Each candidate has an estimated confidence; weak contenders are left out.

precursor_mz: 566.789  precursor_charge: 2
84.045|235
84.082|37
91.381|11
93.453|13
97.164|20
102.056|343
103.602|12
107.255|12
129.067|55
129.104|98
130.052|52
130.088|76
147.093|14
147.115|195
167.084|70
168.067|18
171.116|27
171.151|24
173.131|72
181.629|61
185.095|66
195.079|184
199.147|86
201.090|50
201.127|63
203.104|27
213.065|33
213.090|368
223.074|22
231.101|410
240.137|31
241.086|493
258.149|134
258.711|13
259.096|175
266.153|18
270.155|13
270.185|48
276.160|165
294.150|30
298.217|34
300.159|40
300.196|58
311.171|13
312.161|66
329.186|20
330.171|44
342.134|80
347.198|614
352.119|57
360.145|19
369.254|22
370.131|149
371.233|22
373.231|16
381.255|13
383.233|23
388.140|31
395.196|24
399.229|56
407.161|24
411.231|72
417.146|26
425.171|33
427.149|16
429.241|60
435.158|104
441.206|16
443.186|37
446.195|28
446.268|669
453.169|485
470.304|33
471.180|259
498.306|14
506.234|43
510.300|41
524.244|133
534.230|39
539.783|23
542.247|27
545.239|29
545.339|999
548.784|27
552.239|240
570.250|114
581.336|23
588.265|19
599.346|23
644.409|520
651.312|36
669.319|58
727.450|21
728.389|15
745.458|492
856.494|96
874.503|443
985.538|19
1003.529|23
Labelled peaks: 147.12 = y1 +K, 276.16 = y2 +E, 347.20 = y3 +A, 446.27 = y4 +V, 545.34 = y5 +V, 644.41 = y6 +V, 745.46 = y7 +T, 373.23 = y7^2+, 874.50 = y8 +E, 259.10 = b2 +EE, 388.14 = b3 +E, 588.27 = b5 +TV, 129.10 = y1-18, 130.09 = y1-17, 258.15 = y2-18, 329.19 = y3-18, 330.17 = y3-17, 429.24 = y4-17, 727.45 = y7-18, 856.49 = y8-18, 985.54 = y9-18, 241.09 = b2-18, 370.13 = b3-18, 471.18 = b4-18, 570.25 = b5-18, 669.32 = b6-18, 102.06 = a1, 231.10 = a2, 360.15 = a3, 171.12 = VA internal, 171.15 = VV-28 internal, 173.13 = TV-28 internal, 199.15 = VV internal, 201.09 = AE internal, 201.13 = TV internal, 270.19 = VVA internal, 298.22 = VVV internal, 300.16 = VAE internal, 300.20 = TVV internal, 369.25 = VVVA internal, 399.23 = VVAE internal, 84.05 = immonium E-18, 84.08 = immonium K-17
Proposed sequence: EEETVVVAEK
Certainty: high, 99%
Alternatives: none
Modifications: none; Share of listed intensity explained: 71%; Neutral mass: 1131.563 Da; Order taken from the database: none

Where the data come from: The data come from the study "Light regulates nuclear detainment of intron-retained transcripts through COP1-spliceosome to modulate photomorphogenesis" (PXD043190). Sample origin: Arabidopsis thaliana. Recorded for this sample: genotype: DCS2 overexpression (YFP tag); treatment: immunoprecipitation bait DCS2 (YFP tag). Protein cleavage by trypsin. Spectra were acquired by HCD fragmentation; the instrument was Orbitrap Fusion.